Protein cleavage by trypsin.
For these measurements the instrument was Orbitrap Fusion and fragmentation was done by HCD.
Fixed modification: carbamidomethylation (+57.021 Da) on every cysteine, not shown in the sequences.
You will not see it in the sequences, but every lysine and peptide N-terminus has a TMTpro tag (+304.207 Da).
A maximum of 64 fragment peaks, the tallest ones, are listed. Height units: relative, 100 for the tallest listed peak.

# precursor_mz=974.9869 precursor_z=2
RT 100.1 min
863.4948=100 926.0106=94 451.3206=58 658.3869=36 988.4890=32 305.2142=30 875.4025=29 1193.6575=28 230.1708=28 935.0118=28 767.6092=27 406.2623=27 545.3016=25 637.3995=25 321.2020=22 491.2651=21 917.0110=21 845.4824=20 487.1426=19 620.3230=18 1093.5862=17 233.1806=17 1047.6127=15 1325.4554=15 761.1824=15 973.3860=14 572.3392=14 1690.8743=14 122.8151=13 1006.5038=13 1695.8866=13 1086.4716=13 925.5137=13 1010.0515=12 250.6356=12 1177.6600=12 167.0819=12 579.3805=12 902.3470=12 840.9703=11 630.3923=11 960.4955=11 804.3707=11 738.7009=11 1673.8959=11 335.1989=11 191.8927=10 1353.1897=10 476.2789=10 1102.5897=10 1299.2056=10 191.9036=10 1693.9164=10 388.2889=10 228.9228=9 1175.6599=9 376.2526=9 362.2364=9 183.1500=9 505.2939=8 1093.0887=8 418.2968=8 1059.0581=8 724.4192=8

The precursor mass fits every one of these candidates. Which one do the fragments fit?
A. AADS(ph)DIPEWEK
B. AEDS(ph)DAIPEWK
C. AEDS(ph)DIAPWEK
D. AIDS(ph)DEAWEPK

Choose B, AEDS(ph)DAIPEWK.

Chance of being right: 99%
Peak annotations:
ion	m/z
cleaved tag	305.21
b1	376.25
y1	451.32
b2	505.29
b3	620.32
y2	637.40
b5-H3PO4	804.37
y4-H2O	845.48
y4	863.49
b6-H3PO4	875.40
b5	902.35
b6	973.39
b7-H3PO4	988.49
y6	1047.61
b7	1086.47